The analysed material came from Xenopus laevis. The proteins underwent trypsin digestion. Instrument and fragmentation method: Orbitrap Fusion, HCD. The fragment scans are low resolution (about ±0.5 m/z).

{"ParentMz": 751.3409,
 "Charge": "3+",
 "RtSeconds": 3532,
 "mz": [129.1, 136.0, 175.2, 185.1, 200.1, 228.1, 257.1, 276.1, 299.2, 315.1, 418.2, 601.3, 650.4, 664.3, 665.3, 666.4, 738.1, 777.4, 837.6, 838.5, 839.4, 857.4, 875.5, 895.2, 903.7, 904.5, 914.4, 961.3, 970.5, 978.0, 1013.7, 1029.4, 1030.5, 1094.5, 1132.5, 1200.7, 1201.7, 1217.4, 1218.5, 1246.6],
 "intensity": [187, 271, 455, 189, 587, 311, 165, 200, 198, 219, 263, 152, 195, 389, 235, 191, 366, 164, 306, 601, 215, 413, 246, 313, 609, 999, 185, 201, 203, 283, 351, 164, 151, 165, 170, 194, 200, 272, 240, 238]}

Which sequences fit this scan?
MGSGIGSGMGSLGMDHISSSIDR (99%)

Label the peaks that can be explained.
175.2 (y1), 664.3 (y6), 777.4 (y7), 914.4 (y8), 1029.4 (y9), 1217.4 (y11), 738.1 (y14²⁺), 875.5 (y17²⁺), 903.7 (y18²⁺), 276.1 (b3), 838.5 (b18²⁺), 315.1 (b4-H2O), 418.2 (a5 or b10²⁺), 1218.5 (y11 isotope)

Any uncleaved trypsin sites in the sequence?
No missed cleavages.